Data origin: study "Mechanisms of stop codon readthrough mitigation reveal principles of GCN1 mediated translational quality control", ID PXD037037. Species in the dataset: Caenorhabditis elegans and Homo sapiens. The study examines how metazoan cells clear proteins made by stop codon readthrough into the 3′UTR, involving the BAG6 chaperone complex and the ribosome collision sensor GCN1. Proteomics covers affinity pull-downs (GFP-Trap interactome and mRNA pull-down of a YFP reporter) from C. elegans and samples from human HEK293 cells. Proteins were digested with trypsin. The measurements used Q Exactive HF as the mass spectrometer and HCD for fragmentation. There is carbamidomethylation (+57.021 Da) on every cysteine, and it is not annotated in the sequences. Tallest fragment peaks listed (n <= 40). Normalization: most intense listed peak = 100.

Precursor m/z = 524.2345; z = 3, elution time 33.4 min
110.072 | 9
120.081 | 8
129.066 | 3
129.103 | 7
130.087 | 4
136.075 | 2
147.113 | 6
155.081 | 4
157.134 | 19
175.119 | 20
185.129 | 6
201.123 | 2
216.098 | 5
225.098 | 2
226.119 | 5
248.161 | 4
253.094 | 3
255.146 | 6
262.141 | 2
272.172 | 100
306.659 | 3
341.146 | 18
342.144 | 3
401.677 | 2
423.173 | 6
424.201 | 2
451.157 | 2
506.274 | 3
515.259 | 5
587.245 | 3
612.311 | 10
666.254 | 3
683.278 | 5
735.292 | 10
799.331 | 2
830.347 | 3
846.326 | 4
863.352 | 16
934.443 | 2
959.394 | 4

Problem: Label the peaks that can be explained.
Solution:
mz,ion
175.119,y1+ +R
272.172,y2+ +P
515.259,y5+ +GAD
612.311,y6+ +P
306.659,y6++
216.098,b2+ +TN
683.278,b6+
342.144,b6++
830.347,b7+ +F
959.394,b8+ +E
255.146,y2-NH3+
666.254,b6-NH3+
129.066,int GA
155.081,int PG
225.098,int SH
226.119,int PGA
253.094,int HD
341.146,int PGAD
110.072,imm H
120.081,imm F

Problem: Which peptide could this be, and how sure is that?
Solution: TNQSHDFEPGADPR
Probability correct: 99%
Other possibilities: -

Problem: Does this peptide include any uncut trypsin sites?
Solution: None were missed.

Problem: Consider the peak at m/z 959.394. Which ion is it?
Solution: Assignment for m/z 959.394: b8+, i.e. the first 8 residues (TNQSHDFE), charge 1+.

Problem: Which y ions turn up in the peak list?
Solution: y1, y2, y5 and y6.

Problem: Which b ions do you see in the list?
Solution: b2, b6, b7 and b8.